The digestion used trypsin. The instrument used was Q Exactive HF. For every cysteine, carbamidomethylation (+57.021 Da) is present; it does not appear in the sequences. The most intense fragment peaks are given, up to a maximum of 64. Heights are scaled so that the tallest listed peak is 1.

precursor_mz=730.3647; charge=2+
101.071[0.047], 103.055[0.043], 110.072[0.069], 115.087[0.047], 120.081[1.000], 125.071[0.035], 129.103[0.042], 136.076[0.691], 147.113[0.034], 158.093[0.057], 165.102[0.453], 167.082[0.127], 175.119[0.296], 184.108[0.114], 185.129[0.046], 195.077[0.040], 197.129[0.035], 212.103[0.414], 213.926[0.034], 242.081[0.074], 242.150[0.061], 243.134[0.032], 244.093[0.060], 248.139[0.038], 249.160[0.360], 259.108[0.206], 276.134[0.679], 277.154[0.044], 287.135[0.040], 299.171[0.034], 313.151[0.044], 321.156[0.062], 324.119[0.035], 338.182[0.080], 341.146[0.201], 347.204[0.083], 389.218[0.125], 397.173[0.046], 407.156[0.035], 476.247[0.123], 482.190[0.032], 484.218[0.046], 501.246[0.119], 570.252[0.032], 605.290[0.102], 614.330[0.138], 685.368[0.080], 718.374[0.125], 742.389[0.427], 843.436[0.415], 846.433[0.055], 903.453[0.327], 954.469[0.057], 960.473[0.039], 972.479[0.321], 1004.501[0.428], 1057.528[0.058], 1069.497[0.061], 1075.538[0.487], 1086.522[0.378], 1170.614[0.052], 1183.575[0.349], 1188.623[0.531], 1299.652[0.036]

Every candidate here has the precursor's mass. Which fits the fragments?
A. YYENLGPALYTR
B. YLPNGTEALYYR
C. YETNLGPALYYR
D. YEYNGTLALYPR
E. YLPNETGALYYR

E, namely YLPNETGALYYR. Matched ions (b and y): 2 for A, 9 for B, 5 for C, 1 for D and 11 for E.

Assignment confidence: 0.99
Annotation: 136.076 = imm(Y), 742.389 = y6, 843.436 = y7, 1086.522 = y9, 249.160 = a2, 1183.575 = y10, 972.479 = y8, 175.119 = y1, 341.146 = PNE internal, 614.330 = y4, 501.246 = y3, 338.182 = y2, 685.368 = y5, 321.156 = y2-NH3, 242.150 = GAL internal, 1069.497 = y9-NH3, 954.469 = y8-H2O, 158.093 = y1-NH3, 484.218 = y3-NH3, 277.154 = b2, 570.252 = PNETGA internal